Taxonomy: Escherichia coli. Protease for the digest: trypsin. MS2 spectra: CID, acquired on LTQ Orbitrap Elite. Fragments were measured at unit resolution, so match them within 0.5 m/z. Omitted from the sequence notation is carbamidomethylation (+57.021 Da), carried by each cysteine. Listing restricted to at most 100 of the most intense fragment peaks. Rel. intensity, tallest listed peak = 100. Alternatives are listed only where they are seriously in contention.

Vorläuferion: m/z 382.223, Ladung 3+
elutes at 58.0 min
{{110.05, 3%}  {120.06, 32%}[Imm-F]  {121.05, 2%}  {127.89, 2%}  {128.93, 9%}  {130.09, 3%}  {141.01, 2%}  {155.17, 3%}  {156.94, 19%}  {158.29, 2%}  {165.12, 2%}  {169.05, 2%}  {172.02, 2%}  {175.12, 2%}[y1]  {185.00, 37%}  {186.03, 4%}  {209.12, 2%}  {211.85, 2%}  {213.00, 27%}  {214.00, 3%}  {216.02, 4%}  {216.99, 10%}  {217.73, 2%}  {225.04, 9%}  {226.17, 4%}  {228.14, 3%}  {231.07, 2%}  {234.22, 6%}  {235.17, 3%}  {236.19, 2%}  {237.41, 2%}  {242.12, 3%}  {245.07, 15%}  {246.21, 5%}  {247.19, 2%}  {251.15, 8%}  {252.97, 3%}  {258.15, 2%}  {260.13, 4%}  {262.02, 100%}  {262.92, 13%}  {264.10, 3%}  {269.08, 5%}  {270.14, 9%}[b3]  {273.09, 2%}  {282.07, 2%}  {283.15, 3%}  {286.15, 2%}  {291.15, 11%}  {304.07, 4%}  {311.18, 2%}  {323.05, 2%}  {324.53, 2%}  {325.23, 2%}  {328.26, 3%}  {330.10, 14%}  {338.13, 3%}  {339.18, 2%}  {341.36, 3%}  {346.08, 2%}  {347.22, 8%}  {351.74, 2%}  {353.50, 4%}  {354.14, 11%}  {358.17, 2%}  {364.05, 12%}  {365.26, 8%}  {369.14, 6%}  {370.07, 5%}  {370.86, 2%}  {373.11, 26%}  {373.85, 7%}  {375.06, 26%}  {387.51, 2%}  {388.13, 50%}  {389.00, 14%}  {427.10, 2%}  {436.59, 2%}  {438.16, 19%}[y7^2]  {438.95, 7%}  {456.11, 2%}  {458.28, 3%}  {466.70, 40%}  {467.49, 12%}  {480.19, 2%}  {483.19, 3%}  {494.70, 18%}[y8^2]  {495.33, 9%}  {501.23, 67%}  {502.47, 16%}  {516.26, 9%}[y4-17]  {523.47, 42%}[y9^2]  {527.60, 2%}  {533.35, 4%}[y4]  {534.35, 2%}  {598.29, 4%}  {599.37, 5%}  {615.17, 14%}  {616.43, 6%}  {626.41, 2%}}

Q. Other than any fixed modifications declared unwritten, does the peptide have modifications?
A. Negative.

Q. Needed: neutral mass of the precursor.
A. It is 1143.647 Da, since (m/z − 1.00728) × 3 gives that value.

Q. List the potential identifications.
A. VGLVDKPNFR (98%)

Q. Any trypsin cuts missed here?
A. Count: 0.

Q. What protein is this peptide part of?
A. Undecaprenyl-phosphate alpha-N-acetylglucosaminyl 1-phosphate transferase (wecA, Q8XAS7), residues 31 to 40.

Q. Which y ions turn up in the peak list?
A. y1, y4, y7, y8 and y9.

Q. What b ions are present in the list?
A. b3.